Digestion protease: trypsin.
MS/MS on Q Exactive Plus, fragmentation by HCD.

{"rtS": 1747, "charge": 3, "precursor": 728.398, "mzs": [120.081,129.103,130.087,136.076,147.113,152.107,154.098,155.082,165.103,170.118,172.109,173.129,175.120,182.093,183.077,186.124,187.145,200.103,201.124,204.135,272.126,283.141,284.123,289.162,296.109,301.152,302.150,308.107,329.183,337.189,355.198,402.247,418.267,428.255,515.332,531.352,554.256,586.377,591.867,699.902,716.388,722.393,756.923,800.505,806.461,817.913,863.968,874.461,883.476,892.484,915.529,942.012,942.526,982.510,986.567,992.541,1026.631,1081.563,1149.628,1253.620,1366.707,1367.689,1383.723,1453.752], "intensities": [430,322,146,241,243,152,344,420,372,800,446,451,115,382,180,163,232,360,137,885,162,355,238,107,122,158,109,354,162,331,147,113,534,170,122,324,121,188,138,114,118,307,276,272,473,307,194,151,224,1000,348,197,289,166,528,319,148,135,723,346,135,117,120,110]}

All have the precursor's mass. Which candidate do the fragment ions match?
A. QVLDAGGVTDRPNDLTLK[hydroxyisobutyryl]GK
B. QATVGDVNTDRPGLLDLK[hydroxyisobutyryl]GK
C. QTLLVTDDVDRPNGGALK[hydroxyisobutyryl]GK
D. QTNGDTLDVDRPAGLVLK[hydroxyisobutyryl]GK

QATVGDVNTDRPGLLDLK[hydroxyisobutyryl]GK, option B. b and y ions matched to peaks: 5 for A, 15 for B, 4 for C and 4 for D.

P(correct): 0.90
Marked peaks:
- 129.103: y1-H2O
- 130.087: y1-NH3
- 147.113: y1
- 155.082: PG internal
- 172.109: a2
- 182.093: b2-H2O
- 183.077: b2-NH3
- 186.124: y2-H2O
- 200.103: b2
- 201.124: y3-NH3++
- 204.135: y2
- 272.126: VGD internal
- 283.141: b3-H2O
- 284.123: b3-NH3
- 301.152: b3
- 329.183: ATVG internal
- 418.267: y3
- 531.352: y4
- 554.256: b6-H2O
- 591.867: y10++
- 699.902: y12++
- 722.393: p-H2O+++
- 756.923: y13++
- 806.461: y14++
- 817.913: b16-H2O++
- 863.968: y15++
- 874.461: b17-H2O++
- 883.476: y16-H2O++
- 892.484: y16++
- 942.012: y17++
- 992.541: y18++
- 1026.631: y9